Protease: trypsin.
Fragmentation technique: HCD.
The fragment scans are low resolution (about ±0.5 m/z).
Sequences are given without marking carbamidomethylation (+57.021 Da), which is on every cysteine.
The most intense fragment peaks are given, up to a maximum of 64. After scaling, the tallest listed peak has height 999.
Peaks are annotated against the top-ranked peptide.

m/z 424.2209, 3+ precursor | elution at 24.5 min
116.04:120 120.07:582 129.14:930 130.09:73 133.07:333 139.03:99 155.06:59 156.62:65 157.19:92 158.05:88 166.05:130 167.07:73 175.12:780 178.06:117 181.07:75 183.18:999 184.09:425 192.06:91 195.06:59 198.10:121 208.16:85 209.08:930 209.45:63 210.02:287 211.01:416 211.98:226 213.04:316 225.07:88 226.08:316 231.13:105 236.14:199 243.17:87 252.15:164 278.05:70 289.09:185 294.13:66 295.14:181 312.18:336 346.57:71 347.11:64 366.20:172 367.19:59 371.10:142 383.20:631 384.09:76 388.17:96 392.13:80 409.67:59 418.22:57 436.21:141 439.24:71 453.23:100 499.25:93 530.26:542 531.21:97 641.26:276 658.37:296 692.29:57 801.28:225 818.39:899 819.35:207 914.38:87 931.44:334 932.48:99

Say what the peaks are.
120.07 (imm(F)); 156.62 (y2++); 175.12 (y1); 192.06 (y3++); 225.07 (b2-H2O); 226.08 (b2-NH3); 243.17 (b2); 294.13 (y2-H2O); 295.14 (y2-NH3); 312.18 (y2); 366.20 (y3-NH3 or b9+++); 371.10 (b6++); 383.20 (y3); 384.09 (y3 iso1); 409.67 (y6++); 418.22 (precursor-H2O+++); 453.23 (b4); 530.26 (y4); 531.21 (y4 iso1); 658.37 (y5); 818.39 (y6); 819.35 (y6 iso1); 931.44 (y7); 932.48 (y7 iso1)

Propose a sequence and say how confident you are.
NKPICQFAHR (99%)

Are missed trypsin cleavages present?
No missed cleavages.